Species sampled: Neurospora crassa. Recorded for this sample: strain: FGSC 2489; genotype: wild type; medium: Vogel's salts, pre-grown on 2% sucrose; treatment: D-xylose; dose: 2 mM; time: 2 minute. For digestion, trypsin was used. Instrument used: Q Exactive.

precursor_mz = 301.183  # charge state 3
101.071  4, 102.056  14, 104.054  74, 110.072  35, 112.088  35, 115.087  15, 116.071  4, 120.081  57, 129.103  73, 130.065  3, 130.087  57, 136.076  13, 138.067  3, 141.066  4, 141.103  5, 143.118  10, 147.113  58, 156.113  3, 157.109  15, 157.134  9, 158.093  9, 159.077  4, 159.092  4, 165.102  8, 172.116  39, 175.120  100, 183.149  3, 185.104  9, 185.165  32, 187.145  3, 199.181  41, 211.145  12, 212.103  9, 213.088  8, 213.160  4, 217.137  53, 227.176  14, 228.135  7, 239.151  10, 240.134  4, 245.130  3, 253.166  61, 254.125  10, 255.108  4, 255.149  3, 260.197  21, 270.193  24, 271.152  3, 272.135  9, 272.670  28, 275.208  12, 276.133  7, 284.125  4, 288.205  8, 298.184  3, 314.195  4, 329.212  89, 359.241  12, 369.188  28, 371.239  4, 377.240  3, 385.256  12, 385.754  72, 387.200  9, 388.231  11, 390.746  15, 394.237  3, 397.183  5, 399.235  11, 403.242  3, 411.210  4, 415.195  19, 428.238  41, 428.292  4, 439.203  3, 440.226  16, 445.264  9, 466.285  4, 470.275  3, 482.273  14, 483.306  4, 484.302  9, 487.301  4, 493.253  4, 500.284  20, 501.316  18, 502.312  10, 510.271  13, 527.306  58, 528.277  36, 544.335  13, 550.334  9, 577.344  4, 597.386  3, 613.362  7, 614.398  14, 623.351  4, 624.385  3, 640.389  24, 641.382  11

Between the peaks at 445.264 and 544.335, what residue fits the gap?
It works out to 99.071, which fits valine (V) (residue mass 99.068).

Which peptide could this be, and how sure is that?
MLLVNRR (high, 99%)

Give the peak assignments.
y1 175.120
y5 2+ 329.212
imm. M 104.054
y6 2+ 385.754
y4-NH3 527.306
a2 217.137
y3-NH3 428.238
imm. R-NH3 112.088
y4 2+ 272.670
y5-NH3 640.389
y1-H2O 157.109
y4 544.335
y1-NH3 158.093
y3 445.264
LVNR internal 483.306
y2-NH3 314.195
b2 245.130
y6-NH3 2+ 377.240

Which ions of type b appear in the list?
b2.

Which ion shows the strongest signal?
m/z 175.120 is y1: the last residue (R), charge 1+.